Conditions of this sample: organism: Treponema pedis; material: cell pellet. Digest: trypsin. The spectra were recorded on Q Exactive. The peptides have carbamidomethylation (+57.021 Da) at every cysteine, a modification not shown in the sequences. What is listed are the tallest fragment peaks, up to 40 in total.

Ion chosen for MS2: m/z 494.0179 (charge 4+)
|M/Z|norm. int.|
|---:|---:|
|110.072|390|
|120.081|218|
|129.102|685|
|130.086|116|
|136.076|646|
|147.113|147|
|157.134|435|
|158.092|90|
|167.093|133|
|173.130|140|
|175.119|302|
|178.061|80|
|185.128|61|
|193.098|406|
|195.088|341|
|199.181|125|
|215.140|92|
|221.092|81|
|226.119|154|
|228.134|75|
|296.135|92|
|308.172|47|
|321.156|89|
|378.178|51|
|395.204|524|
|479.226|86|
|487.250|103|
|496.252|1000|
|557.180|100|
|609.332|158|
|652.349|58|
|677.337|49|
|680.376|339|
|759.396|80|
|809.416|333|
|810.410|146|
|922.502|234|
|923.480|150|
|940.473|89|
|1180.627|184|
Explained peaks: 175.12 = y1; 395.20 = y3; 496.25 = y4; 609.33 = y5; 680.38 = y6; 809.42 = y7; 922.50 = y8; 185.13 = b2; 158.09 = y1-NH3; 321.16 = y2-NH3; 378.18 = y3-NH3; 479.23 = y4-NH3; 677.34 = b8-H2O; 157.13 = a2; 167.09 = int GH-CO; 193.10 = int GY-CO; 195.09 = int GH; 215.14 = int TL; 221.09 = int GY; 296.14 = int GHT; 308.17 = int LGH; 110.07 = immonium H; 136.08 = immonium Y
Possible sequences:
- ALGHTGGTLDKLEAITGYR: high, 90%
Mods: none | Precursor error: +2.4 ppm | Intensity explained: 69% | Bond coverage: 8 of 18 | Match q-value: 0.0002 | From protein: thymidine phosphorylase (pdp, S6A0K3) | Location: 118-136 | Precursor neutral mass: 1972.042 Da | Stretches of unproven order: A1-L2, G3-K11, G17-Y18